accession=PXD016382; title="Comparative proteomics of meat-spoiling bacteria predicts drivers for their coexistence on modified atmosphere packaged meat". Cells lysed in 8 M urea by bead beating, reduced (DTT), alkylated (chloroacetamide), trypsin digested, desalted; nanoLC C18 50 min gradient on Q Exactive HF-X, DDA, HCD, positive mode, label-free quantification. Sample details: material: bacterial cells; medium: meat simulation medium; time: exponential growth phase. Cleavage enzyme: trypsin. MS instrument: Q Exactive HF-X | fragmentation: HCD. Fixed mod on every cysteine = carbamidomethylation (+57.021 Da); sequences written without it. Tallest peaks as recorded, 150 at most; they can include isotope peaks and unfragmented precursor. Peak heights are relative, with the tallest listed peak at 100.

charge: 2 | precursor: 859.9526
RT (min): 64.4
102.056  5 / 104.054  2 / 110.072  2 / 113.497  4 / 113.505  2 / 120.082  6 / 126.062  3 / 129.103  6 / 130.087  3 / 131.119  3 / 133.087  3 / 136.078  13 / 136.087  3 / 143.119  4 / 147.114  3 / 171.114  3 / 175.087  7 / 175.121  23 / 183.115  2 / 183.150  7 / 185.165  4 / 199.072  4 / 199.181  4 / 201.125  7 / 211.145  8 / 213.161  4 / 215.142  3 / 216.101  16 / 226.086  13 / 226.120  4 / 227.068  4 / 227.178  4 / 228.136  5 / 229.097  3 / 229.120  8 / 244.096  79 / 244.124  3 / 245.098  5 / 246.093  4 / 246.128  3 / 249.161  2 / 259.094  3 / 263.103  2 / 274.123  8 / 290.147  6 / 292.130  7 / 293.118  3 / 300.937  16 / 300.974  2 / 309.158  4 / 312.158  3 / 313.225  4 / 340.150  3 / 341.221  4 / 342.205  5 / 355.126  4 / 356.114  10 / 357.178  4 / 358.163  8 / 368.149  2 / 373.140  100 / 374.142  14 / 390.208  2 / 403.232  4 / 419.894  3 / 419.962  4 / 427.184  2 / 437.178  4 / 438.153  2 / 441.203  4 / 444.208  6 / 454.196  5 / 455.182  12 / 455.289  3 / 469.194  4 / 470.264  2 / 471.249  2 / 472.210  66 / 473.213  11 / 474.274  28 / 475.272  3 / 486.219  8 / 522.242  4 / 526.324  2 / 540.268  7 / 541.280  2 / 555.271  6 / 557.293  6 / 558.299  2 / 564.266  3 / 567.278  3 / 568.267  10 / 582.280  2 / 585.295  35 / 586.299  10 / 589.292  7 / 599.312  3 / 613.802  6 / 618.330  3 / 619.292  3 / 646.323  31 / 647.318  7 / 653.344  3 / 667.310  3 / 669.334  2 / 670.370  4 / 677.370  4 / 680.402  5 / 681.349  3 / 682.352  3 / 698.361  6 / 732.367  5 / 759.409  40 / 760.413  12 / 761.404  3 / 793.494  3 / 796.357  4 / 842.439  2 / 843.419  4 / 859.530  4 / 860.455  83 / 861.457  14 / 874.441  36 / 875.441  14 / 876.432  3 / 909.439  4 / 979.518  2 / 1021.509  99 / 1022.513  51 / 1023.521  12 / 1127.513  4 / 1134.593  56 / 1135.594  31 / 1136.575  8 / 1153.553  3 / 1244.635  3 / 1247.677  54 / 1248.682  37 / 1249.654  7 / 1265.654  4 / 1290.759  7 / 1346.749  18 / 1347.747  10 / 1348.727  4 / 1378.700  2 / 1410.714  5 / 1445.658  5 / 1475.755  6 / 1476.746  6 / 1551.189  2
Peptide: NEEVLIFDIGDALDR (0.90)
PTMs: none; Chemical formula: C75H119N19O27; Monoisotopic mass: 1717.8523 Da; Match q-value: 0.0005; Neutral mass: 1717.891 Da; Stretches of unproven order: N1-E2, G10-D11
Peak annotations:
ion	m/z
b3	373.140
y9	1021.509
b2	244.096
b4	472.210
y10	1134.593
y11	1247.677
y9 isotope	1022.513
y7	759.409
y11 isotope	1248.682
y8	874.441
b5	585.295
y6	646.323
y10 isotope	1135.594
y4	474.274
y1	175.121
y12	1346.749
a2	216.101
b3 isotope	374.142
y8 isotope	875.441
b2-H2O	226.086
b4-NH3	455.182
y7 isotope	760.413
y9 2nd isotope	1023.521
b4 isotope	473.213
b5 isotope	586.299
b5-NH3	568.267
b3-NH3	356.114
y12 isotope	1347.747
internal EEV	358.163
internal EV	229.120
internal EV-CO	201.125
y2	290.147
imm(F)	120.082
b4-H2O	454.196
internal EVL	342.205
b2 isotope	245.098
imm(E)	102.056
internal VL	213.161
b3-H2O	355.126
internal LI	227.178
internal VL-CO	185.165
y3	403.232
internal IG-CO	143.119
b2-NH3	227.068
internal LI-CO	199.181
b5-H2O	567.278
b6-NH3	681.349
internal EE	259.094
internal IG	171.114
b6-NH3 isotope	682.352
internal EVLI	455.289
internal EEVL	471.249
internal FD	263.103